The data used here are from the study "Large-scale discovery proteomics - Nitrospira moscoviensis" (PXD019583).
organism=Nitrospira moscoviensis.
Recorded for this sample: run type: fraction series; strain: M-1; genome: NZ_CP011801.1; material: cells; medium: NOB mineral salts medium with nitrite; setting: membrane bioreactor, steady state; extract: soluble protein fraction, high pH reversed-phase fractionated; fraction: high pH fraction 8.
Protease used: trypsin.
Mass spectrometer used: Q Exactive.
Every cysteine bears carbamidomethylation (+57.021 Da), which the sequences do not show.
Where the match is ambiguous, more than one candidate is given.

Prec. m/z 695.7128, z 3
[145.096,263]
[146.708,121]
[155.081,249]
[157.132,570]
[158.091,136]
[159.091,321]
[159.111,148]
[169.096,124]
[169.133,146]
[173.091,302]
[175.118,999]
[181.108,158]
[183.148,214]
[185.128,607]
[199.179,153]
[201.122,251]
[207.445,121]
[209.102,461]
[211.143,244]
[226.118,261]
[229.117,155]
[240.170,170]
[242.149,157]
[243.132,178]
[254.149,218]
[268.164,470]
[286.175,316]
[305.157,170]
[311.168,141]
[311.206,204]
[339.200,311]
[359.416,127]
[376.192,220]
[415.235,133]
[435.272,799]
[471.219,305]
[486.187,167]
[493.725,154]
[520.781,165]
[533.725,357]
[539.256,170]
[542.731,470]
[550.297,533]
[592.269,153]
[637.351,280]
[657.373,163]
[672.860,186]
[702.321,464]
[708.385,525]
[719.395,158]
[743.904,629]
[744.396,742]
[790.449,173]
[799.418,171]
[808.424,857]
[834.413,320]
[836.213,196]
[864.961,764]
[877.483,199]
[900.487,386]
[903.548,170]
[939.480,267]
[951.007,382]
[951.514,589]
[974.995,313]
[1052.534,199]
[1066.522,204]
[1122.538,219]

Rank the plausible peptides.
LATALEAAAPLREIDDLFR
How sure: very strong, 99%

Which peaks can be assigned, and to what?
175.118 = y1; 808.424 = y14(2+); 435.272 = y3; 864.961 = y15(2+); 743.904 = y13(2+); 185.128 = b2; 951.514 = y17(2+) isotope; 157.132 = a2; 550.297 = y4; 708.385 = y12(2+); 268.164 = b3-H2O; 900.487 = y16(2+); 951.007 = y17(2+); 286.175 = b3; 339.200 = b4-H2O; 173.091 = internal AT; 637.351 = y10(2+); 145.096 = internal AT-CO; 201.122 = internal ID-CO; 155.081 = internal AT-H2O; 211.143 = internal PL; 183.148 = internal PL-CO; 672.860 = y11(2+); 243.132 = internal LE; 799.418 = y14-H2O(2+); 305.157 = y2-NH3; 229.117 = internal ID; 311.168 = internal AAAP; 158.091 = y1-NH3; 169.096 = internal AP

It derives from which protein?
Oxygen sensor histidine kinase NreB (NITMOv2_2678, A0A0K2GDQ6), residues 194 to 212.